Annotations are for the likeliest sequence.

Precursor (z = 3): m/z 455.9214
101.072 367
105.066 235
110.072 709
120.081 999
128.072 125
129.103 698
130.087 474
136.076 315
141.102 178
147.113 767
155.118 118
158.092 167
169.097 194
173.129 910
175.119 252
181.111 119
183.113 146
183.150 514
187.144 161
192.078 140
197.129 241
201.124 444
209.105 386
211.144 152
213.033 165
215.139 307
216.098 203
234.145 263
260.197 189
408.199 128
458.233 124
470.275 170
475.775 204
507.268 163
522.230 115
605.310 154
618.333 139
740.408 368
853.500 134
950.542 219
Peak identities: 101.07 -> imm Q, 110.07 -> imm H, 129.10 -> y1-H2O, 130.09 -> y1-NH3, 147.11 -> y1, 173.13 -> a2, 183.11 -> b2-H2O, 183.15 -> int. PI-CO, 201.12 -> b2, 211.14 -> int. PI, 216.10 -> int. SQ, 234.15 -> y2, 408.20 -> int. GNVH, 470.28 -> y4, 475.78 -> y9++, 618.33 -> int. PIGNVH, 740.41 -> y7, 950.54 -> y9
Peptide call: LSSQPIGNVHVSK
Estimated probability: 0.99
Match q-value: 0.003
Source protein: Translation initiation factor eIF2B subunit epsilon (eif-2bepsilon, Q18994)
Protein's organism: Caenorhabditis elegans
Measured neutral mass: 1364.742 Da

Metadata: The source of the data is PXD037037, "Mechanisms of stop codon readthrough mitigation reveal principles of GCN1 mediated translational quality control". Species in the dataset: Caenorhabditis elegans and Homo sapiens. Proteolysis: trypsin. Which instrument and fragmentation? Q Exactive HF and HCD.